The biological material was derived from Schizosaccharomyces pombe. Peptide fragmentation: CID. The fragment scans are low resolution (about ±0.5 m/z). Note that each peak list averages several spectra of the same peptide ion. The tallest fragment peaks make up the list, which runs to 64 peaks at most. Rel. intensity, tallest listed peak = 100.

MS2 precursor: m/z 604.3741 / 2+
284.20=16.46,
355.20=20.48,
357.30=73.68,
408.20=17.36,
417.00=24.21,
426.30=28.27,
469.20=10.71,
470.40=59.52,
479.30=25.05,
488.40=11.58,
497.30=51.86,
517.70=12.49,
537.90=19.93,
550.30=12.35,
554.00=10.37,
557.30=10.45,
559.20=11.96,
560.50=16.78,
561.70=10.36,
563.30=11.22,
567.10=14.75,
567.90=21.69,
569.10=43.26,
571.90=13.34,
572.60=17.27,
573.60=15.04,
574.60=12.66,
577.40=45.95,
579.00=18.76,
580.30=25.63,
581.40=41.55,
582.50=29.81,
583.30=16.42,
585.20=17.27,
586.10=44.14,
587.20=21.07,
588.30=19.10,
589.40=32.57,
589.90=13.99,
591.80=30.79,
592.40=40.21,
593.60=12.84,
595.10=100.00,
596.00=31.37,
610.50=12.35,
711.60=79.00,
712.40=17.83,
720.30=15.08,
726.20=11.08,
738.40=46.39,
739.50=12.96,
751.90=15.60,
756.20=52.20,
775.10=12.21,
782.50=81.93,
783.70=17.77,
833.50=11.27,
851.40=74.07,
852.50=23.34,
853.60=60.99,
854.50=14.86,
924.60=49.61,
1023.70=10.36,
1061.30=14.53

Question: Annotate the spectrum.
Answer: b3+ (284.20), b4+ (355.20), y3+ (357.30), b5-H2O+ (408.20), b5+ (426.30), y4+ (470.40), b6-H2O+ (479.30), b6+ (497.30), b7-H2O+ (592.40), b7-H2O+ isotope (593.60), precursor-H2O++ (595.10), b7+ (610.50), y6+ (711.60), y6+ isotope (712.40), b8+ (738.40), b8+ isotope (739.50), y7+ (782.50), b9-H2O+ (833.50), b9+ (851.40), b9+ isotope (852.50), y8+ (853.60), y8+ isotope (854.50), y9+ (924.60), y10+ (1023.70)

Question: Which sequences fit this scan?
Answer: SPVAAAIQIPLK
Posterior probability: 0.99

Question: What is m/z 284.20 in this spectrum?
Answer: For m/z 284.20, the assignment is b3+: the first 3 residues (SPV), charge 1+.

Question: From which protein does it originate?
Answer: Ribosome quality control complex subunit 2 (mtr1, Q9USN8), residues 434 to 445.